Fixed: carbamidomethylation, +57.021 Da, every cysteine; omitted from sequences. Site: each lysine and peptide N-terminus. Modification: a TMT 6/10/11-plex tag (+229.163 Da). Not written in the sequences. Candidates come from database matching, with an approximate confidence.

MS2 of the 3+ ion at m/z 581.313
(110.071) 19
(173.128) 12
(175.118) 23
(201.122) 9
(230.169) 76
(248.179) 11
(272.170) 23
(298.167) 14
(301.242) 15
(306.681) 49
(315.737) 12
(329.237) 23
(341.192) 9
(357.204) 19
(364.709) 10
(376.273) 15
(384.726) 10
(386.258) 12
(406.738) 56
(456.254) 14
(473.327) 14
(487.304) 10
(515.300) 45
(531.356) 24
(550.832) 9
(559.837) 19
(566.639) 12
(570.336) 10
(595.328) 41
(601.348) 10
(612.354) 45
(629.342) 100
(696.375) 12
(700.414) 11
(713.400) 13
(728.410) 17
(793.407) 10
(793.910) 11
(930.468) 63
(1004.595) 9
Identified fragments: internal-VT-28 (173.128), y1 (175.118), internal-VT (201.122), cleaved tag (230.169), y2 (272.170), y5-17^2 (298.167), a1 (301.242), y5^2 (306.681), b1 (329.237), internal-PSR (341.192), y6^2 (357.204), b2 (386.258), y7^2 (406.738), a3 (487.304), b3 (515.300), y5-17 (595.328), a4 (601.348), y5 (612.354), b4 (629.342), y6-17 (696.375), a5 (700.414), y6 (713.400), b5 (728.410), b7 (930.468)
Leading candidate: VGENVSDVTPSRPR
Confidence in the match: 99%
PTMs: only the fixed ones; Monoisotopic mass: 1740.9322 Da; Matched intensity: 77%; Bond coverage: 10 of 13; Taxon: Mus musculus; Measured neutral mass: 1740.917 Da; Residues whose order the peaks leave open: S6-D7, P10-R12

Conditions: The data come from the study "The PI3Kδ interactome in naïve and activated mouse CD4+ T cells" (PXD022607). In terms of species, the sample is from Mus musculus. Sample conditions: material: CD4+ T cell blasts; extract: streptavidin affinity purification; mixed: p110δ-AviTag vs control pull-down, unstimulated vs TCR-stimulated. The protein sample was treated with trypsin for digestion. Setup: Q Exactive Plus, HCD.